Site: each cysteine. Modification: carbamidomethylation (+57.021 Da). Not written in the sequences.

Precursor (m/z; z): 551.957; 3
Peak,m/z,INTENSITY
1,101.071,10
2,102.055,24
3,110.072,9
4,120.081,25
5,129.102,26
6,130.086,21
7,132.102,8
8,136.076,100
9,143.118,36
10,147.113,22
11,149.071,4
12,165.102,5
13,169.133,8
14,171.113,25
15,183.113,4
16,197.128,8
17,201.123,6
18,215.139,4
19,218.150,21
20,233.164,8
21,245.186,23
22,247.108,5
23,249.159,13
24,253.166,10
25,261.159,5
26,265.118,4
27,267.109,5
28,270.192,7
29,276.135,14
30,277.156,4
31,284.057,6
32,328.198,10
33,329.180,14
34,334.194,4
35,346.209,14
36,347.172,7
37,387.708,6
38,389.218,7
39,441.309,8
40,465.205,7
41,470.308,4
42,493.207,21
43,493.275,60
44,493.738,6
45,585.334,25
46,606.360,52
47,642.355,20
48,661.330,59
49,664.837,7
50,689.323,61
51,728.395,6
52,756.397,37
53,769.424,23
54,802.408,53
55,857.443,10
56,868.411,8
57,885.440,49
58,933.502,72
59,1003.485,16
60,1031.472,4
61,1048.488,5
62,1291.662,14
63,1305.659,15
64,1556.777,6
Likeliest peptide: LRVTDGNEYLFQAK
Reliability: high, 99%
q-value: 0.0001 | Protein's organism: Danio rerio | Neutral mass: 1652.849 Da
Assigned peaks:
101.07 → imm. Q
102.06 → imm. E
120.08 → imm. F
129.10 → y1-H2O
130.09 → y1-NH3
136.08 → imm. Y
147.11 → y1
201.12 → y2-NH3
218.15 → y2
233.16 → int LF-CO
249.16 → int YL-CO
253.17 → b2-NH3
261.16 → int LF
270.19 → b2
276.14 → int FQ
277.16 → int YL
328.20 → y3-H2O
329.18 → y3-NH3
346.21 → y3
347.17 → int FQA
389.22 → int LFQ
470.31 → b4
493.28 → y4
585.33 → b5
606.36 → y5
642.36 → b6
756.40 → b7
769.42 → y6
857.44 → a8
868.41 → b8-NH3
885.44 → b8
1031.47 → b9-NH3

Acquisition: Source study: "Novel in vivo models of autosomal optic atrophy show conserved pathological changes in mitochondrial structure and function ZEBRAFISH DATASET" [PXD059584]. Source organism: Danio rerio. Recorded for this sample: material: larval heads. Protease for the digest: trypsin. Source instrument: Q Exactive. Fragment peaks have been charge-reduced to 1+ wherever their charge could be determined.